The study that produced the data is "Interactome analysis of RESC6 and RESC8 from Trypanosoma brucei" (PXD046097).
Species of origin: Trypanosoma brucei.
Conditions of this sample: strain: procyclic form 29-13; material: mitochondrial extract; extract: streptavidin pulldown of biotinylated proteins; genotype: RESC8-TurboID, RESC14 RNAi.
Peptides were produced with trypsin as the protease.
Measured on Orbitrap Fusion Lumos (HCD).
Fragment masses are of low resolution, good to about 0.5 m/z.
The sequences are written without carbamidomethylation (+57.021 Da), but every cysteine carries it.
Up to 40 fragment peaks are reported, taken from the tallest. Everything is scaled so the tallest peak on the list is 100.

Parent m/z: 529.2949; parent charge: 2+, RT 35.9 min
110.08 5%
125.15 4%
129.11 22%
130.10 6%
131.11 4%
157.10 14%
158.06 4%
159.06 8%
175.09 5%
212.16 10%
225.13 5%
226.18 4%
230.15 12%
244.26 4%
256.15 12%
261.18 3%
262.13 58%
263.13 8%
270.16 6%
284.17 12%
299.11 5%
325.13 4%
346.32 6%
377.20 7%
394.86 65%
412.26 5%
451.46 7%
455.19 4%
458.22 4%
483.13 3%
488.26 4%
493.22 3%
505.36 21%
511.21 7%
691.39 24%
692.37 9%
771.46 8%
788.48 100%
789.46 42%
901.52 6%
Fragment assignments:
- 129.11: a2
- 157.10: b2
- 159.06: imm. W
- 175.09: y1
- 262.13: y2
- 270.16: b3
- 346.32: y5++
- 377.20: y3
- 394.86: y6++
- 451.46: y7++
- 488.26: y4-NH3
- 505.36: y4
- 691.39: y5
- 692.37: y5 13C
- 771.46: y6-NH3
- 788.48: y6
- 789.46: y6 13C
- 901.52: y7
First choice: GVIPWKDSR
Estimated probability: 99%
Modified residues: none | Elemental formula: C48H76N14O13 | Monoisotopic mass: 1056.5716 Da | Precursor error: +3.4 ppm | Protein's organism: Trypanosoma brucei